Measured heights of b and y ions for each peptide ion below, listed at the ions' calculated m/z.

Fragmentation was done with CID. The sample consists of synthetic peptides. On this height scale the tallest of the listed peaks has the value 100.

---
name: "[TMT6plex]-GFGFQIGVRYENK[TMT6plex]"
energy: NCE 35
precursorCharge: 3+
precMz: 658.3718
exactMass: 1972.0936
peaks:
  - [287.19, 9, "b1"]
  - [376.28, 26, "y1"]
  - [434.26, 15, "b2"]
  - [469.77, 6, "y5²⁺"]
  - [490.32, 65, "y2"]
  - [491.28, 35, "b3"]
  - [519.30, 3, "y6²⁺"]
  - [547.81, 15, "y7²⁺"]
  - [596.35, 35, "b9²⁺"]
  - [604.35, 18, "y8²⁺"]
  - [619.36, 44, "y3"]
  - [638.35, 29, "b4"]
  - [668.38, 9, "y9²⁺"]
  - [742.40, 100, "b11²⁺"]
  - [766.41, 65, "b5"]
  - [770.43, 41, "y11²⁺"]
  - [782.42, 62, "y4"]
  - [799.42, 15, "b12²⁺"]
  - [843.96, 32, "y12²⁺"]
  - [879.49, 29, "b6"]
  - [936.51, 24, "b7"]
  - [938.53, 9, "y5"]
  - [1035.58, 18, "b8"]
  - [1037.59, 6, "y6"]
  - [1094.62, 3, "y7"]
  - [1191.68, 3, "b9"]

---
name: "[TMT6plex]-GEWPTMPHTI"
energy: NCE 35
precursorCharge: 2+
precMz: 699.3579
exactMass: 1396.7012
peaks:
  - [370.21, 3, "y3"]
  - [416.23, 7, "b2"]
  - [467.26, 25, "y4"]
  - [491.74, 1, "y8²⁺"]
  - [556.27, 3, "y9²⁺"]
  - [583.29, 57, "b8²⁺"]
  - [598.30, 11, "y5"]
  - [602.31, 15, "b3"]
  - [633.81, 93, "b9²⁺"]
  - [796.40, 5, "y7"]
  - [800.41, 11, "b5"]
  - [931.45, 100, "b6"]
  - [982.48, 4, "y8"]
  - [1028.51, 2, "b7"]
  - [1165.57, 2, "b8"]

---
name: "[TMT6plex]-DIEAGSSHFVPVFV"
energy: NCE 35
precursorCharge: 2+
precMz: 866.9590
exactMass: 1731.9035
peaks:
  - [265.15, 5, "y2"]
  - [345.20, 2, "b1"]
  - [458.28, 2, "b2"]
  - [461.28, 28, "y4"]
  - [513.76, 21, "b8²⁺"]
  - [538.28, 2, "y10²⁺"]
  - [560.34, 5, "y5"]
  - [573.80, 5, "y11²⁺"]
  - [587.32, 48, "b3"]
  - [636.82, 55, "b10²⁺"]
  - [638.32, 7, "y12²⁺"]
  - [658.36, 3, "b4"]
  - [685.35, 12, "b11²⁺"]
  - [694.86, 16, "y13²⁺"]
  - [707.41, 4, "y6"]
  - [715.38, 4, "b5"]
  - [734.89, 33, "b12²⁺"]
  - [802.41, 6, "b6"]
  - [808.42, 100, "b13²⁺"]
  - [844.47, 18, "y7"]
  - [889.45, 5, "b7"]
  - [931.50, 1, "y8"]
  - [1018.54, 1, "y9"]
  - [1026.51, 7, "b8"]
  - [1075.56, 3, "y10"]
  - [1146.59, 3, "y11"]
  - [1173.57, 10, "b9"]
  - [1272.64, 82, "b10"]
  - [1275.64, 2, "y12"]
  - [1388.72, 1, "y13"]

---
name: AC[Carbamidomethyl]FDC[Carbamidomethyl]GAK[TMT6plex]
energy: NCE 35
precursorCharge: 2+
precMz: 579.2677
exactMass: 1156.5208
peaks:
  - [232.08, 26, "b2"]
  - [332.69, 6, "y4²⁺"]
  - [376.28, 100, "y1"]
  - [379.14, 11, "b3"]
  - [390.20, 2, "y5²⁺"]
  - [447.31, 32, "y2"]
  - [463.73, 48, "y6²⁺"]
  - [494.17, 30, "b4"]
  - [504.33, 78, "y3"]
  - [543.75, 29, "y7²⁺"]
  - [654.20, 27, "b5"]
  - [664.36, 53, "y4"]
  - [711.22, 17, "b6"]
  - [779.39, 54, "y5"]
  - [782.26, 41, "b7"]
  - [926.46, 62, "y6"]

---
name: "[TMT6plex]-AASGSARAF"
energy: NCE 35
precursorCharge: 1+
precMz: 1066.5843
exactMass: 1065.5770
peaks:
  - [301.21, 3, "b1"]
  - [372.24, 12, "b2"]
  - [393.22, 4, "y3"]
  - [459.28, 15, "b3"]
  - [464.26, 6, "y4"]
  - [516.30, 11, "b4"]
  - [551.29, 1, "y5"]
  - [603.33, 23, "b5"]
  - [608.32, 12, "y6"]
  - [674.37, 27, "b6"]
  - [695.35, 9, "y7"]
  - [766.38, 9, "y8"]
  - [830.47, 100, "b7"]
  - [901.51, 52, "b8"]

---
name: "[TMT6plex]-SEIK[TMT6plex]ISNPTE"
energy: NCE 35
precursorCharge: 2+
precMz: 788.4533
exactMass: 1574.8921
peaks:
  - [249.11, 2, "y2"]
  - [317.20, 3, "b1"]
  - [346.16, 11, "y3"]
  - [446.24, 16, "b2"]
  - [460.20, 3, "y4"]
  - [515.34, 24, "b5²⁺"]
  - [559.33, 17, "b3"]
  - [615.88, 100, "b7²⁺"]
  - [660.32, 1, "y6"]
  - [664.40, 16, "b8²⁺"]
  - [714.93, 32, "b9²⁺"]
  - [916.59, 14, "b4"]
  - [1017.58, 10, "y7"]
  - [1029.67, 13, "b5"]
  - [1116.70, 10, "b6"]
  - [1130.66, 11, "y8"]
  - [1230.75, 30, "b7"]
  - [1259.70, 3, "y9"]